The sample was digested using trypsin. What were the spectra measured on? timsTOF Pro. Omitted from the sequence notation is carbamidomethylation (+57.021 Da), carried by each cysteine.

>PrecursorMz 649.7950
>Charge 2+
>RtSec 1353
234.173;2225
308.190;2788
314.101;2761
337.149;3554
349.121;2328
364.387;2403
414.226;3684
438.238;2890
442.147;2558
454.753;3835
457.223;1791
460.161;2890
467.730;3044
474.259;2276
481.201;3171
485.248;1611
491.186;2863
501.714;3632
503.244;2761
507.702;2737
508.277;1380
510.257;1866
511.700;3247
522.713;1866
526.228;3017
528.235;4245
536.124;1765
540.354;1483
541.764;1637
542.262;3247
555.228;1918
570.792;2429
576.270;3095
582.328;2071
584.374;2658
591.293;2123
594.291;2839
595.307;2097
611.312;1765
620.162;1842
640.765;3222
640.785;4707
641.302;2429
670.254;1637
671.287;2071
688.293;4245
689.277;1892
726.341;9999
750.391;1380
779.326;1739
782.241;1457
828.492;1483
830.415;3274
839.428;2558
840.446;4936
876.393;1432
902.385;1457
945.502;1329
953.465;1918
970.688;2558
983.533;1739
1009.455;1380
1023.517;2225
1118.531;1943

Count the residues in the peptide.
Number of residues: 11.

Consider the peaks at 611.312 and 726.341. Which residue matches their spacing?
The gap equals 115.029 and corresponds to aspartate (D), which has a residue mass of 115.027.

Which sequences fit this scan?
ESDQIDHLADR
Confidence: 98%

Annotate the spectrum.
314.101: b3-H2O
442.147: b4-H2O
460.161: b4
474.259: y4
541.764: y9^2
555.228: b5-H2O
576.270: y10-H2O^2
594.291: y5-NH3
611.312: y5
640.785: precursor-H2O^2
670.254: b6-H2O
726.341: y6
839.428: y7
1009.455: b9

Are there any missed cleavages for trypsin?
The peptide contains none.

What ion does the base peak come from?
mz=726.341; ion=y6; description=the last 6 residues (DHLADR), charge 1+

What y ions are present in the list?
y4, y5, y6, y7 and y9.